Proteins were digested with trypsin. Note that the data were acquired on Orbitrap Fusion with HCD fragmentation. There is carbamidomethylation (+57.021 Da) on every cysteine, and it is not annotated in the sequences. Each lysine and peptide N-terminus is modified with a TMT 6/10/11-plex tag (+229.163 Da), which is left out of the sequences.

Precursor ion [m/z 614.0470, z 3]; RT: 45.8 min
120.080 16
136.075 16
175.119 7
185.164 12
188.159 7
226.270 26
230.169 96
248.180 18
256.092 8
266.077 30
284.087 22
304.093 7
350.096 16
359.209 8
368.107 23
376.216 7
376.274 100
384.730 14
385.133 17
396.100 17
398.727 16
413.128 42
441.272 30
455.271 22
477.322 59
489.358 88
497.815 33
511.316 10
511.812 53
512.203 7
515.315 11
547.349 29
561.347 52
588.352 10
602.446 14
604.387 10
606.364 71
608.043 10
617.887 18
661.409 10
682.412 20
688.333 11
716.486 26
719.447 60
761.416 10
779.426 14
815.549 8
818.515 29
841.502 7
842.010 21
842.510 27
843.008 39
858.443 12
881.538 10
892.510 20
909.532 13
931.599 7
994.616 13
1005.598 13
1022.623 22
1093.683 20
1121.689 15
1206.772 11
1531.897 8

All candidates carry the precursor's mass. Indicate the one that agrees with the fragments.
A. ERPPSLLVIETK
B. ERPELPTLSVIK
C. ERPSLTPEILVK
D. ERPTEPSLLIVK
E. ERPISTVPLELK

Option A. The b and y ion matches total 17 for A, 4 for B, 3 for C, 3 for D and 4 for E.

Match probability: 99%
Interpreted peaks: [(376.274, "y1+"), (230.169, "cleaved tag"), (606.364, "y3+"), (719.447, "y4+"), (477.322, "y2+"), (511.812, "b7++"), (561.347, "b8++"), (818.515, "y5+"), (1022.623, "b7+"), (455.271, "b6++"), (682.412, "b10++"), (892.510, "b6-NH3+"), (1093.683, "a8+"), (617.887, "b9++"), (398.727, "b5++"), (1121.689, "b8+"), (779.426, "b5-NH3+"), (1005.598, "b7-NH3+"), (909.532, "b6+"), (994.616, "a7+"), (515.315, "b2+"), (608.043, "parent-H2O+++"), (588.352, "y3-H2O+"), (881.538, "a6+"), (359.209, "b1+"), (931.599, "y6+")]